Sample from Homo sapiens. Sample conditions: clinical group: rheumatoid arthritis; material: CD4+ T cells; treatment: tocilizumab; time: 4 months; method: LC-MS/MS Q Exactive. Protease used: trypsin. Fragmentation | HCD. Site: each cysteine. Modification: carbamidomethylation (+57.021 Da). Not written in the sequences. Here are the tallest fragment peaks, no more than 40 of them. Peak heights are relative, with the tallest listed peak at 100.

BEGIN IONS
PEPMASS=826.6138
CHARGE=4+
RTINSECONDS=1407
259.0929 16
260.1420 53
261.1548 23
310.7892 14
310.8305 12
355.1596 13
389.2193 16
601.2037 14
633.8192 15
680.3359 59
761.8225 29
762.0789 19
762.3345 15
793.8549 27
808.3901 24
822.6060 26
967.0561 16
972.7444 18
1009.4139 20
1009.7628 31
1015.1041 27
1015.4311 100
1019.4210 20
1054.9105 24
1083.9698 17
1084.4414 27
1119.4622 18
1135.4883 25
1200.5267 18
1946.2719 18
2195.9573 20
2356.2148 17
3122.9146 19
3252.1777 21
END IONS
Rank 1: MKKEEEEEEEENRMSEEAEKQYQQNK selected as M+1 85%
Share of listed intensity explained: 46%
Stretches of unproven order: M1-K2, K3-E8, E9-E16, E17-A18, E19-K20, Y22-Q23, N25-K26
Annotation: b8-H2O at 1015.4311; y5 at 680.3359; b2 at 260.1420; y24(3+) at 1015.1041; y18(2+) at 1135.4883; y6 at 808.3901; y2 at 261.1548; b16(2+) at 1019.4210; b18(2+) at 1119.4622; internal EE at 259.0929; y3 at 389.2193